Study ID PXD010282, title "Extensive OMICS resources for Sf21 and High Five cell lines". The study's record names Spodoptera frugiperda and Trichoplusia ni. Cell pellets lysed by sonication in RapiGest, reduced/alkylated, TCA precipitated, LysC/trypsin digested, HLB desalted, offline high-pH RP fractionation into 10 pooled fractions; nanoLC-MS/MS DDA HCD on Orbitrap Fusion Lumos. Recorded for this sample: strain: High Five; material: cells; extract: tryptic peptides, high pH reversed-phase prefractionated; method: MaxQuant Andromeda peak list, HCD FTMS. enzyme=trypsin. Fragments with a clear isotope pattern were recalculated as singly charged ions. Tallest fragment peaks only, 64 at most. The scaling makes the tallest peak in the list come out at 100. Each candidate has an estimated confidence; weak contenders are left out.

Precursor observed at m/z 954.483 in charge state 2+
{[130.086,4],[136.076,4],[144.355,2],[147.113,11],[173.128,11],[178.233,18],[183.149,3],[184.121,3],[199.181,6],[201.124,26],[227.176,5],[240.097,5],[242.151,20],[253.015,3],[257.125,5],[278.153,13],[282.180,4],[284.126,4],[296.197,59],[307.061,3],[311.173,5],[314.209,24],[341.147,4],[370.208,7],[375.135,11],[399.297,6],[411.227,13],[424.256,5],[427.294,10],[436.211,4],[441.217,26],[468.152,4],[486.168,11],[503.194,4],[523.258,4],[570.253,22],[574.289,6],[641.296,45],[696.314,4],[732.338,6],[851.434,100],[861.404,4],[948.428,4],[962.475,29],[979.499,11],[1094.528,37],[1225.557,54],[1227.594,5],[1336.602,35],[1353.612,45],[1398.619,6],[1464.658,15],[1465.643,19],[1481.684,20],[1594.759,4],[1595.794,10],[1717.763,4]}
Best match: LSILQQMDQPIAEYMK
Conf.: 99%
Molecular formula: C84H138N20O26S2; Theoretical neutral mass: 1906.9533 Da; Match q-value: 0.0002; Order taken from the database: L1-S2, P10-I11
What each peak is: {"y1-NH3": 130.09, "immonium Y": 136.08, "y1": 147.11, "a2": 173.13, "internal IL-CO": 199.18, "b2": 201.12, "internal IL": 227.18, "internal LQ": 242.15, "internal QQ": 257.13, "y2": 278.15, "internal PIA": 282.18, "b3-H2O": 296.20, "b3": 314.21, "internal DQP": 341.15, "internal LQQ": 370.21, "internal QMD": 375.14, "a4": 399.30, "internal PIAE": 411.23, "b4": 427.29, "y3": 441.22, "internal QQMD": 503.19, "y4": 570.25, "internal PIAEY": 574.29, "y5": 641.30, "y12-H2O 2+": 732.34, "y7": 851.43, "y8-NH3": 962.48, "y8": 979.50, "y9": 1094.53, "y10": 1225.56, "y11-NH3": 1336.60, "y11": 1353.61, "y12-NH3": 1464.66, "y12": 1481.68, "y13": 1594.76}